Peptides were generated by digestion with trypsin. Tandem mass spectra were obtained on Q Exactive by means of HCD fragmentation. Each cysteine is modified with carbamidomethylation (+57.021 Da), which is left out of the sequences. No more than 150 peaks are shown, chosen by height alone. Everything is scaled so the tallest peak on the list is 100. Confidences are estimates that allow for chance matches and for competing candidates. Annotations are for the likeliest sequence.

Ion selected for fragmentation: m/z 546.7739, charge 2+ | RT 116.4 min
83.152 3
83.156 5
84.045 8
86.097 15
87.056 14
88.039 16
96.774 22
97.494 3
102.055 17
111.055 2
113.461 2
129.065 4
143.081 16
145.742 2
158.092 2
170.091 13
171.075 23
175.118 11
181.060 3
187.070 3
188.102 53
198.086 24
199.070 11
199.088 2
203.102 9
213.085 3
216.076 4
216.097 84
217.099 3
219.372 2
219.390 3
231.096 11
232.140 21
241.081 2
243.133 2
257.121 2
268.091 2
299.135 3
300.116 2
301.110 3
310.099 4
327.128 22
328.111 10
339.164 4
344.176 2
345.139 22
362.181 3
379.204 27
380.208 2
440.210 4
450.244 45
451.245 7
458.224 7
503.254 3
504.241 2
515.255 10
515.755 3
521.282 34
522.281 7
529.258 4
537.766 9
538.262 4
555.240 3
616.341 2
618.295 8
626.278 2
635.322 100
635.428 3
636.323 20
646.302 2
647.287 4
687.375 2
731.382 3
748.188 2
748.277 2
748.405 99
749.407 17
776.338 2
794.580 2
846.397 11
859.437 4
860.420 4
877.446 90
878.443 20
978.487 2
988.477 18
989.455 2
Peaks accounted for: 84.045 E-H2O immonium, 86.097 L/I immonium, 87.056 a1, 102.055 E immonium, 143.081 internal-AA, 158.092 y1-NH3, 175.118 y1, 188.102 a2, 198.086 b2-H2O, 199.070 b2-NH3, 199.088 b2-H2O isotope, 203.102 internal-TE-CO, 213.085 internal-TE-H2O, 216.097 b2, 217.099 b2 isotope, 231.096 internal-TE, 232.140 y2, 243.133 internal-EL, 257.121 internal-NAA, 327.128 b3-H2O, 328.111 b3-NH3, 345.139 b3, 362.181 y3-NH3, 379.204 y3, 380.208 y3 isotope, 440.210 b4-H2O, 450.244 y4, 451.245 y4 isotope, 458.224 b4, 521.282 y5, 522.281 y5 isotope, 537.766 precursor-H2O 2+, 555.240 b5-NH3, 618.295 y6-NH3, 626.278 b6-NH3, 635.322 y6, 636.323 y6 isotope, 731.382 y7-NH3, 748.405 y7, 749.407 y7 isotope, 859.437 y8-H2O, 860.420 y8-NH3, 877.446 y8, 878.443 y8 isotope, 978.487 y9
Best match: NTELNAAFGR
Conf.: 99%
Other contenders: none close
Mods: none
Error: -2.5 ppm
Share of listed intensity explained: 80%
Bond coverage: 9 of 9
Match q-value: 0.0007
Neutral mass: 1091.533 Da
Termini: one end was not made by the enzyme
Residues the ladder does not order: none